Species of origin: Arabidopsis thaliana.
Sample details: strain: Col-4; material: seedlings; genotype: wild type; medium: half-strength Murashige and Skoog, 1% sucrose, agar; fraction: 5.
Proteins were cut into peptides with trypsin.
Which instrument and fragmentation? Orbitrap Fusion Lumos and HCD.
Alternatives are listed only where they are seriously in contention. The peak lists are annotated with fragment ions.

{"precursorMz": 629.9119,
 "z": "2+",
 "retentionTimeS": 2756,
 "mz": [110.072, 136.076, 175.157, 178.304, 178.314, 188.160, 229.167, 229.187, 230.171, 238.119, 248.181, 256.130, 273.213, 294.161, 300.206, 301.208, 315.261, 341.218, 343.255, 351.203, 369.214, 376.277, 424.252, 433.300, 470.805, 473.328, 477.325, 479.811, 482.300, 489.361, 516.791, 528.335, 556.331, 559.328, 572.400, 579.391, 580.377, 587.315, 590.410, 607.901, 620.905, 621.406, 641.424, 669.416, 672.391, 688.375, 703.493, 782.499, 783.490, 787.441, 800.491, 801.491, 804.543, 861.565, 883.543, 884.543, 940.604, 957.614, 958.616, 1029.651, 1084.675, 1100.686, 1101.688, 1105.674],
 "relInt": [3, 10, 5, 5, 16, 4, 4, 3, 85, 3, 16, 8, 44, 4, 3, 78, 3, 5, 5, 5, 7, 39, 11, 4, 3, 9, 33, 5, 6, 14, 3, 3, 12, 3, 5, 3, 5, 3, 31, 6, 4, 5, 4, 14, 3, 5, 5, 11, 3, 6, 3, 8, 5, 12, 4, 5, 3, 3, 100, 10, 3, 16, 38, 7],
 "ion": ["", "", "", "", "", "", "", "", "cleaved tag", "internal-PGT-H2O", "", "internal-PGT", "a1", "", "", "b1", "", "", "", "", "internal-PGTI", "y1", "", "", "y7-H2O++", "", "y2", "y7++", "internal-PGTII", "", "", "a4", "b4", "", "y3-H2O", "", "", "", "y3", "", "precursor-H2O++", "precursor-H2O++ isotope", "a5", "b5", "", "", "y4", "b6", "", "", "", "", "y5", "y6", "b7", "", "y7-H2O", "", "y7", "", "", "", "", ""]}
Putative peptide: (tmt)-APGTIITK(tmt) (99%)
Source protein: Aspartokinase 1, chloroplastic (AK1, Q9LYU8) | Position in protein: 375-382 | Organism: Arabidopsis thaliana | Neutral mass: 1257.809 Da | Order not shown by the fragments: none